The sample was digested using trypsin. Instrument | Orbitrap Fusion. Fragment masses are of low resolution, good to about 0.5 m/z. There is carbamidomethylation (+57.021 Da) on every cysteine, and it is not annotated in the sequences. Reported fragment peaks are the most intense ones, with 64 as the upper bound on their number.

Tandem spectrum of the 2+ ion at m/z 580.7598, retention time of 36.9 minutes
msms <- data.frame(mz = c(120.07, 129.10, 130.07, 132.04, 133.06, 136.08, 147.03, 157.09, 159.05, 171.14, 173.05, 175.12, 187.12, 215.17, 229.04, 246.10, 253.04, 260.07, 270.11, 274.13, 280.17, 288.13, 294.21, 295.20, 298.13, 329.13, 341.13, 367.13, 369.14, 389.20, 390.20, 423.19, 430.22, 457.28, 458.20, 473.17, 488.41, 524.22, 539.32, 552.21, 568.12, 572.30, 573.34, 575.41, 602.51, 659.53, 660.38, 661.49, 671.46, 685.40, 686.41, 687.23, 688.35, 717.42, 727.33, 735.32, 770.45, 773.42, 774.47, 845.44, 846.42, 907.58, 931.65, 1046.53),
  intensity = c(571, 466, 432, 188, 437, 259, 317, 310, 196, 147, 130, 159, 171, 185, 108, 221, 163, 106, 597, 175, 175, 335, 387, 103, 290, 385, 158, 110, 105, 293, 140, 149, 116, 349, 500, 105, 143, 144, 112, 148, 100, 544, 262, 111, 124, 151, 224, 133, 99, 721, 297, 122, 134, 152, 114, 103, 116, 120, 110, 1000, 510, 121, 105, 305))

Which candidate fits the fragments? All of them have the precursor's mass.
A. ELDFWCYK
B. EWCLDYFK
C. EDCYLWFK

B, that is, EWCLDYFK. Matched b and y ions by option: 2 for A, 7 for B and 3 for C.

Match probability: 0.99
Assignments: {"120.07": "immonium F", "129.10": "y_1-H2O+", "136.08": "immonium Y", "147.03": "y_1+", "159.05": "immonium W", "288.13": "a_2+", "294.21": "y_2+", "298.13": "b_2-H2O+", "423.19": "y_6++", "457.28": "y_3+", "458.20": "b_3-H2O+", "572.30": "y_4+", "573.34": "y_4+ 13C", "685.40": "y_5+", "686.41": "y_5+ 13C", "845.44": "y_6+", "846.42": "y_6+ 13C"}